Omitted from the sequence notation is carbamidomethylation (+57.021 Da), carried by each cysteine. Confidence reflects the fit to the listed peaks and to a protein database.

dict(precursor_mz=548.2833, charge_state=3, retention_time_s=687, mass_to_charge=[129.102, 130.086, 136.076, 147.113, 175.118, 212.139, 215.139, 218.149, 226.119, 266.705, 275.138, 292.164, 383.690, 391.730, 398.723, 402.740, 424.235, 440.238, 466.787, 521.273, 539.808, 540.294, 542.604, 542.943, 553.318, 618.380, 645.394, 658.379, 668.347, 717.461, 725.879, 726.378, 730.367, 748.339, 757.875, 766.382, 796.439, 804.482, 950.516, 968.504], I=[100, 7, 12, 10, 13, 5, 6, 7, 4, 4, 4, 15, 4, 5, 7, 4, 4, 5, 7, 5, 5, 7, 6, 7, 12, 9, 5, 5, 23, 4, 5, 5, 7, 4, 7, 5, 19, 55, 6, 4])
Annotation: 175.118 [y(1)+ +R], 440.238 [y(3)+ +QH], 553.318 [y(4)+ +L], 668.347 [y(5)+ +D], 796.439 [y(6)+ +K], 398.723 [y(6)++], 757.875 [y(12)++], 748.339 [b(6)+], 226.119 [b(2)-NH3+], 542.604 [prec-NH3+++], 542.943 [prec-NH3+++ iso1]
Proposed sequence: KNM(+15.99)EQTVKDLQHR
Match confidence: 99%
Precursor mass error: +1.4 ppm | Intensity explained: 25% | Backbone bonds with an ion: 7 of 12 | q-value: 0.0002 | Residues whose order the peaks leave open: N2-T6, Q11-H12

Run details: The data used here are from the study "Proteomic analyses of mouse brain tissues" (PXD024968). The analysed material came from Mus musculus. Proteins were cut into peptides with trypsin. Precursors were fragmented using HCD; instrument: Q Exactive HF.